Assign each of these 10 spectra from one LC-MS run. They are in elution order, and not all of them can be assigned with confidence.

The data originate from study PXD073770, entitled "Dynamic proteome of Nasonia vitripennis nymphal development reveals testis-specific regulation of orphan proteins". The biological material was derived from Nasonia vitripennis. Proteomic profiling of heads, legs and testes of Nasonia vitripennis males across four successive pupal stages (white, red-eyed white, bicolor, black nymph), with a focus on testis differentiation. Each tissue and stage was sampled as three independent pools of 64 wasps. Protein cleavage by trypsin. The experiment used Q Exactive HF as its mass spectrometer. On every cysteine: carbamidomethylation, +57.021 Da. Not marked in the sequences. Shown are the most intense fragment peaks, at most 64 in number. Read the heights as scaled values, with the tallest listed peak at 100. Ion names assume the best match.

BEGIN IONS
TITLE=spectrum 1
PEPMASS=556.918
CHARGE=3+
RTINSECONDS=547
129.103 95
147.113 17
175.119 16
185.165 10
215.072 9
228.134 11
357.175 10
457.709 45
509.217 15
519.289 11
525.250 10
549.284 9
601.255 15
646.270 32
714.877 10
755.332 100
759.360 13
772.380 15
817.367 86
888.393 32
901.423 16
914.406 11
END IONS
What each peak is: y1 = 147.113, y7 = 817.367, y8 = 914.406, y8 2+ = 457.709, b5 = 601.255, b7 = 755.332, y1-H2O = 129.103, internal PGPPC = 509.217
Suggested sequence: KNENDPGPPCNNANK (good)

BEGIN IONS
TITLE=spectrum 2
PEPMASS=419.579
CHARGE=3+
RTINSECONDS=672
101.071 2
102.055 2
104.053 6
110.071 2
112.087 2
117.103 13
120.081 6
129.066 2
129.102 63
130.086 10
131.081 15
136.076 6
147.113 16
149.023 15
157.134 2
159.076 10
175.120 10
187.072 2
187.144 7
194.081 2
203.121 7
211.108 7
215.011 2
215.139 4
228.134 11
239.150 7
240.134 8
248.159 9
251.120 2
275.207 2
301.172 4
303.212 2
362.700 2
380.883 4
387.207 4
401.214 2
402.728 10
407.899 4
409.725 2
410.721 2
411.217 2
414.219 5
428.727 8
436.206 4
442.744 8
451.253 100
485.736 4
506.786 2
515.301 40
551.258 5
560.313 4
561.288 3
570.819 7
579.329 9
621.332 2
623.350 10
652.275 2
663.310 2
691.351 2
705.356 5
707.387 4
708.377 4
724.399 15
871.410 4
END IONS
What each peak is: nothing assigned
Suggested sequence: no peptide assigned

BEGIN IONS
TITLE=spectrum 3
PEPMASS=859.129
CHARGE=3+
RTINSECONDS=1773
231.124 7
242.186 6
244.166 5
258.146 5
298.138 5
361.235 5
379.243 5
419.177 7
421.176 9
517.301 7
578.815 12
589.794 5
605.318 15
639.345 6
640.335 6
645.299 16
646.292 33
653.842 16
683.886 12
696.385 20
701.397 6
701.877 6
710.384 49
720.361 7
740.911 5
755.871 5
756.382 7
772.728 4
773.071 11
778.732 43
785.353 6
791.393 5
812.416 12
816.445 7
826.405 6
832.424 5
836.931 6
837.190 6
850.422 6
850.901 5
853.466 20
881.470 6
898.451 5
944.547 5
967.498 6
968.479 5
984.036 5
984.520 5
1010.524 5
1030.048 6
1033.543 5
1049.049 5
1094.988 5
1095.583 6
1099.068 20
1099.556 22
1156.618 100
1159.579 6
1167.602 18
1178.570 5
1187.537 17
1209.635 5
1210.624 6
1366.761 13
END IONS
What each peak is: nothing assigned
Suggested sequence: no peptide assigned

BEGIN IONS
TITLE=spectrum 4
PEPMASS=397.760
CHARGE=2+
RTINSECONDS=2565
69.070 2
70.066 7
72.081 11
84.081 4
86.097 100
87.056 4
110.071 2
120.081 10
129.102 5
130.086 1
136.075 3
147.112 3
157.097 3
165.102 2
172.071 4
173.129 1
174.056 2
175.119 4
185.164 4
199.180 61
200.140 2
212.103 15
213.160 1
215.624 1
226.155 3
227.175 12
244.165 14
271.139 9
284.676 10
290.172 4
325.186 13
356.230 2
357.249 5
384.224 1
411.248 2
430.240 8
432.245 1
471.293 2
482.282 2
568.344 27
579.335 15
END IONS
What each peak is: y1 = 147.112, y2 = 244.165, y3 = 357.249, y4 = 471.293, y5 = 568.344, y5 2+ = 284.676, b2 = 227.175, y1-H2O = 129.102, y1-NH3 = 130.086, y2-H2O = 226.155, a2 = 199.180, internal PN = 212.103, internal IPN = 325.186, immonium P = 70.066, immonium K-NH3 = 84.081, immonium L/I = 86.097, immonium N = 87.056
Suggested sequence: IIPNLPK (good)

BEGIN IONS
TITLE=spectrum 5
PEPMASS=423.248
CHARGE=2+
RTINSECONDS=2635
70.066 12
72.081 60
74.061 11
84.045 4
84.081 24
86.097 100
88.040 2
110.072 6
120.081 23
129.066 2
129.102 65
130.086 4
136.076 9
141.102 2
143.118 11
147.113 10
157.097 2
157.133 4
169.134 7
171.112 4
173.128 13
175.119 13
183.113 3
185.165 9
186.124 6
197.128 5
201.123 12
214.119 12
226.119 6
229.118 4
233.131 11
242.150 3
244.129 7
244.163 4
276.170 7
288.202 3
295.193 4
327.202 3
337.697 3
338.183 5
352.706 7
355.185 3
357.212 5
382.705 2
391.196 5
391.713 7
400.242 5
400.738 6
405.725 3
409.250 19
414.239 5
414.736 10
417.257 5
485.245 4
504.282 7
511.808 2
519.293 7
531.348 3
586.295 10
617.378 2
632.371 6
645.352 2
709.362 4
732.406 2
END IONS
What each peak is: y1 = 147.113, y2 = 244.163, y3 = 391.196, y4 = 504.282, y5 = 632.371, b2 = 214.119, y1-H2O = 129.102, y1-NH3 = 130.086, y3-CH4SO = 327.202, y4-NH3 2+ = 244.129, a2 = 186.124, prec-H2O 2+ = 414.239, prec-NH3 2+ = 414.736, immonium P = 70.066, immonium V = 72.081, immonium K-NH3 = 84.081, immonium L/I = 86.097
Suggested sequence: NVKLM[+15.9949]PK (tentative)

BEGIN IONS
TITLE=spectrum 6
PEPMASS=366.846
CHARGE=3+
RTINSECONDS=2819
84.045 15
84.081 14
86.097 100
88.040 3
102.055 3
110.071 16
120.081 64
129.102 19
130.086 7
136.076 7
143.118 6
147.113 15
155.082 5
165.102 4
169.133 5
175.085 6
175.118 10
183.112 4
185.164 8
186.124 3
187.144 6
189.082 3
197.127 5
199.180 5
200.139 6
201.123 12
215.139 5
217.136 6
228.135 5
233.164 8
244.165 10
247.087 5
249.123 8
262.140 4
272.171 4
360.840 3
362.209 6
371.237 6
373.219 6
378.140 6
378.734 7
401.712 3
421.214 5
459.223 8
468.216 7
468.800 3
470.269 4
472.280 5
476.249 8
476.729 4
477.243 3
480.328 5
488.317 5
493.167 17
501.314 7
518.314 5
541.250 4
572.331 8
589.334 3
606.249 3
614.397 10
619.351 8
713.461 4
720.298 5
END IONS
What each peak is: nothing assigned
Suggested sequence: no confident match

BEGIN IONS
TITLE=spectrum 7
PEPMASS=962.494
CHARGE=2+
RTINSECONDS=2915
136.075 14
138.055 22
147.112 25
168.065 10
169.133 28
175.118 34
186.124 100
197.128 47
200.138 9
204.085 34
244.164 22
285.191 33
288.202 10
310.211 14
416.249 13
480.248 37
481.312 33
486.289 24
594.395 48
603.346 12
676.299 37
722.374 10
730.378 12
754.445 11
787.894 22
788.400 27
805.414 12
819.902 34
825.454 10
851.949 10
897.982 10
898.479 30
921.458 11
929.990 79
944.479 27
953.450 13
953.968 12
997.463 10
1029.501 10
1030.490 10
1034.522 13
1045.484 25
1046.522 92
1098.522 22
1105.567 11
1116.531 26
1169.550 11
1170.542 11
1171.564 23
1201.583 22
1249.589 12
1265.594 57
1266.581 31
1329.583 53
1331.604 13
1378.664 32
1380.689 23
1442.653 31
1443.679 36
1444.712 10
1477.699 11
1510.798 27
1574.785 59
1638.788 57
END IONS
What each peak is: nothing assigned
Suggested sequence: unknown

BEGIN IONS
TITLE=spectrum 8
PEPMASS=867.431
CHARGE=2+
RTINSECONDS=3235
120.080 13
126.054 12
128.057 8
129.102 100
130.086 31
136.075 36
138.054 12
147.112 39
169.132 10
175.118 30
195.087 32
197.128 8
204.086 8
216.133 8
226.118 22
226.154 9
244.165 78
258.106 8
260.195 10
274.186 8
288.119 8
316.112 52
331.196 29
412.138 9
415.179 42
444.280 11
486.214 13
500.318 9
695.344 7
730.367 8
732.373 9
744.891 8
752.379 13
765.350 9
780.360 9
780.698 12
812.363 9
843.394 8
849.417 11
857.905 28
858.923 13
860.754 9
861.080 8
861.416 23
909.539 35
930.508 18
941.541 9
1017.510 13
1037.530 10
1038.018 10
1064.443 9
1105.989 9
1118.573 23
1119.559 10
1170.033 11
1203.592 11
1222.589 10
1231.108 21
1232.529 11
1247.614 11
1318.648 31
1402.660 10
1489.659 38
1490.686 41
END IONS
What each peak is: nothing assigned
Suggested sequence: no confident match

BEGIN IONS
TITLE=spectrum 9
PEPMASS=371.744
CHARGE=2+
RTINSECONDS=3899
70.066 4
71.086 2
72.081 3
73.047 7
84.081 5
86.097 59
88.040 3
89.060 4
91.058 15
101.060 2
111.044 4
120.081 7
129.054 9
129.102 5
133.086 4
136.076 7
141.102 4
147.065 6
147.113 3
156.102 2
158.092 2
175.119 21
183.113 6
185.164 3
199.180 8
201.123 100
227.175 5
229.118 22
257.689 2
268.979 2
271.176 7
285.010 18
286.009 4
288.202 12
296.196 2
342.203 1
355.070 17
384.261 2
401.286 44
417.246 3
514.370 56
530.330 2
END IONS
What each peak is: nothing assigned
Suggested sequence: no peptide assigned

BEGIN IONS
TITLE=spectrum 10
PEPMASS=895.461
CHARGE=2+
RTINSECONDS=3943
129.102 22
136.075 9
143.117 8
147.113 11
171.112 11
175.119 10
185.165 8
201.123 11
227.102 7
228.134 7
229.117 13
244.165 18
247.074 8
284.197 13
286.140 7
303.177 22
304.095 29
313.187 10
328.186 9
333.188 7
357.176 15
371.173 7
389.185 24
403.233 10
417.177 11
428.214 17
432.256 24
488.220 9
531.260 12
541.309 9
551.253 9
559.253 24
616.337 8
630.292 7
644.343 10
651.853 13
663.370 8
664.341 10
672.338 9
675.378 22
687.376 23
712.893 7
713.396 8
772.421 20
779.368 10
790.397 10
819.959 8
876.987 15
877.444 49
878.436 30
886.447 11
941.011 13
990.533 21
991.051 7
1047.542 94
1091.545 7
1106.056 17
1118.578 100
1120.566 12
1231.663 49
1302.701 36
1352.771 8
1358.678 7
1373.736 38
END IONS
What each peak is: y1 = 147.113, y11 = 1231.663, y11 2+ = 616.337, b2 = 228.134, b4 = 428.214, b5 = 559.253, y1-H2O = 129.102, a5 = 531.260, prec-H2O 2+ = 886.447, immonium Y = 136.075
Suggested sequence: NLAEMGLAYDPNQILK (speculative); NLAEMLGAYDPNQILK (speculative)